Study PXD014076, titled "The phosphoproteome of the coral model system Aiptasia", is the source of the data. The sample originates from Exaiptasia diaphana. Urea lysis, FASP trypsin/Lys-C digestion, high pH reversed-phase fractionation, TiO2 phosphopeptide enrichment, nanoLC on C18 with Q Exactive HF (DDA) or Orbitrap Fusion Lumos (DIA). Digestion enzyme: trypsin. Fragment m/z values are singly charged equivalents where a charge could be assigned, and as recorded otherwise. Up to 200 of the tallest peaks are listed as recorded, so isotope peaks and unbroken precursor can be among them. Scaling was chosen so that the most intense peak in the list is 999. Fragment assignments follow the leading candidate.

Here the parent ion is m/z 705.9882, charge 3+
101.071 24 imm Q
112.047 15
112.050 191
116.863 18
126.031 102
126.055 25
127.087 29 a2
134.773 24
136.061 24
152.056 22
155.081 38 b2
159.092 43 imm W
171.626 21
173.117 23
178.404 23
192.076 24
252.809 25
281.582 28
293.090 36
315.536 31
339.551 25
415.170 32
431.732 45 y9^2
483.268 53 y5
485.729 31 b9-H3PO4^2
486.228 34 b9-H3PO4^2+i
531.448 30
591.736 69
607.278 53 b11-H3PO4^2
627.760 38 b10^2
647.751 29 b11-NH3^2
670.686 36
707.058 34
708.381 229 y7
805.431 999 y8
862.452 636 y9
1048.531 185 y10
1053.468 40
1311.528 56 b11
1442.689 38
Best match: GPQHS[Phospho]PQQQWGPPQGGPPR
Certainty: good, 90%
Other possibilities: none found
PTMs: phosphorylation on S5
Formula: C89H131N30O29P
Monoisotopic mass: 2114.9436 Da
Share of listed intensity explained: 73%
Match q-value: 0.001
Source protein: RRM domain-containing protein (A0A913XVR8)
Protein positions: 394-412
Order not fixed by the main ion series: G1-P2, Q3-Q9, P13-Q14, G15-R19